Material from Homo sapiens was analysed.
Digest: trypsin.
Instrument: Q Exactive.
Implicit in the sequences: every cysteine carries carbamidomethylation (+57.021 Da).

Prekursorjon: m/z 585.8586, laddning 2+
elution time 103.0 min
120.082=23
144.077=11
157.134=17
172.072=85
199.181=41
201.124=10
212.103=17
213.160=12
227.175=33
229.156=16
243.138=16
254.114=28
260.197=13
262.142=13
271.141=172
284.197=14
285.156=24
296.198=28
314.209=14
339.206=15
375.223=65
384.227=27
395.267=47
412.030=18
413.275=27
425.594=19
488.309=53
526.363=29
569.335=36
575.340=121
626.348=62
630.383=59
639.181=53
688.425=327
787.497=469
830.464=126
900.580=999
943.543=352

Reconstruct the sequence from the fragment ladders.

The precursor appears at m/z 585.8586 with charge 2+; its neutral mass is 1169.703 Da.

Here is the y series, read from the C-terminus and starting from water plus a proton (19.018):
y2 262.142: +243.124 = a mass that would fit D + K, or R + S
y3 375.223: +113.081 = L/I
y4 488.309: +113.086 = L/I
y5 575.340: +87.031 = S
y6 688.425: +113.085 = L/I
y7 787.497: +99.072 = V
y8 900.580: +113.083 = L/I
Gap between the last y ion and the whole peptide (MH+): 270.13 = a mass that would fit N + R

b series, read from the N-terminus, beginning at a proton (1.007):
b2 172.072: +171.065 = a mass that would fit G + N
b3 271.141: +99.069 = V
b4 384.227: +113.086 = L/I

Combined: [gap 171.065]VLVLSLL[gap 243.124]. These steps give only the mass of each gap. Any L could be I.

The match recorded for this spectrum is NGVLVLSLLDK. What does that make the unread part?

171.065 Da is NG, whose residues add up to 171.064.
243.124 Da is DK, whose residues add up to 243.122.
Its calculated mass is 1169.702 Da, and the precursor gives 1169.703.

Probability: 99%
Interpreted peaks: 262.142 y2+, 375.223 y3+, 488.309 y4+, 575.340 y5+, 688.425 y6+, 787.497 y7+, 900.580 y8+, 172.072 b2+, 271.141 b3+, 384.227 b4+, 254.114 b3-NH3+, 144.077 a2+, 199.181 internal-LL-CO, 201.124 internal-LS, 213.160 internal-VL, 227.175 internal-LL, 296.198 internal-LSL-H2O, 314.209 internal-LSL, 413.275 internal-LVLS